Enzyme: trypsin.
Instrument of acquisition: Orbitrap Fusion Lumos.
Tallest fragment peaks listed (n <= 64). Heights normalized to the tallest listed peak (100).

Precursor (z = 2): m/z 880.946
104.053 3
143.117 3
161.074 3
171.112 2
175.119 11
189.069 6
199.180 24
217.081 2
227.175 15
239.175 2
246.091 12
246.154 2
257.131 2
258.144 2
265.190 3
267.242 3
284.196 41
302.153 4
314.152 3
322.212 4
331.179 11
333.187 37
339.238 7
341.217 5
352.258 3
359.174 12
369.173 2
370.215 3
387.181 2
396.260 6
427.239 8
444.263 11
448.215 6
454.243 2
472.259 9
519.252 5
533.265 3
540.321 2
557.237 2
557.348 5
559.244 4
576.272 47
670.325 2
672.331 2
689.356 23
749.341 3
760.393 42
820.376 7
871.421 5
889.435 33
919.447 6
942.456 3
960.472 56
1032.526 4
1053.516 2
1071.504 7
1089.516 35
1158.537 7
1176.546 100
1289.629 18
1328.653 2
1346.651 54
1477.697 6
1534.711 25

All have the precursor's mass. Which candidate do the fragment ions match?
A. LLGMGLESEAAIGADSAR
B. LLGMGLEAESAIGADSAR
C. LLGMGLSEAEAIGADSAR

C
b and y ions matched: 17 for A, 16 for B and 19 for C.

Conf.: 99%
Ions assigned:
imm M: 104.053
int(LG-CO): 143.117
int(GM-CO): 161.074
int(LG): 171.112
y_1: 175.119
int(GM): 189.069
a_2: 199.180
int(SE): 217.081
b_2: 227.175
int(GMG): 246.091
y_2: 246.154
int(GLS): 258.144
b_3: 284.196
int(LGM): 302.153
y_3: 333.187
int(LGMG): 359.174
a_5: 444.263
y_4: 448.215
b_5-H2O: 454.243
b_5: 472.259
y_5: 519.252
y_6-NH3: 559.244
y_6: 576.272
y_7-NH3: 672.331
y_7: 689.356
y_8: 760.393
y_9-H2O: 871.421
y_9: 889.435
y_10-H2O: 942.456
y_10: 960.472
y_11-H2O: 1071.504
y_11: 1089.516
y_12-H2O: 1158.537
y_12: 1176.546
y_13: 1289.629
y_14-H2O: 1328.653
y_14: 1346.651
y_15: 1477.697
y_16: 1534.711